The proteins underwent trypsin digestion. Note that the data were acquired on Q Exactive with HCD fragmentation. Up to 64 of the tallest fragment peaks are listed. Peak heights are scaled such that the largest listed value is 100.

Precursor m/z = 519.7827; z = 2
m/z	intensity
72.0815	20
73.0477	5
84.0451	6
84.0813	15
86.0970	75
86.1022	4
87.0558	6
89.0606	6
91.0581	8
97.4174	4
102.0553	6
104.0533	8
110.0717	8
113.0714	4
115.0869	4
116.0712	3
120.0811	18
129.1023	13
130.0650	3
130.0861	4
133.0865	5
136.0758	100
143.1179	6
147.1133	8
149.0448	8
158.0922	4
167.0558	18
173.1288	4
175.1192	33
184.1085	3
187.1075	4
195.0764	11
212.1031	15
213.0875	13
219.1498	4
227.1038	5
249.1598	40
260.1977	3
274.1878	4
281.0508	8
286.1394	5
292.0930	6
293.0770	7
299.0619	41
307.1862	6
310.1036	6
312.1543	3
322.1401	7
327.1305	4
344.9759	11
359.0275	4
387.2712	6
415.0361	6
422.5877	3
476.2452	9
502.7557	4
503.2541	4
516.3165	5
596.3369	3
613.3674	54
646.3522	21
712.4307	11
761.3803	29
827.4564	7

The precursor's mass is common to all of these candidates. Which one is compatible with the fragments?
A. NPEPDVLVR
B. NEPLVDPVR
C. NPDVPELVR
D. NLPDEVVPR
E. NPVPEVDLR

C.

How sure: 99%
Explained peaks:
- 86.0970: Imm-L/I
- 613.3674: y5+
- 175.1192: y1+
- 72.0815: Imm-V
- 212.1031: b2+
- 712.4307: y6+
- 195.0764: b2-NH3+
- 827.4564: y7+
- 87.0558: a1+
- 387.2712: y3+
- 307.1862: y5++
- 310.1036: b3-NH3+
- 102.0553: Imm-E
- 84.0451: Imm-E-H2O
- 516.3165: y4+
- 327.1305: b3+
- 158.0922: y1-NH3+
- 274.1878: y2+
- 596.3369: y5-NH3+
- 184.1085: a2+
- 312.1543: internal PDV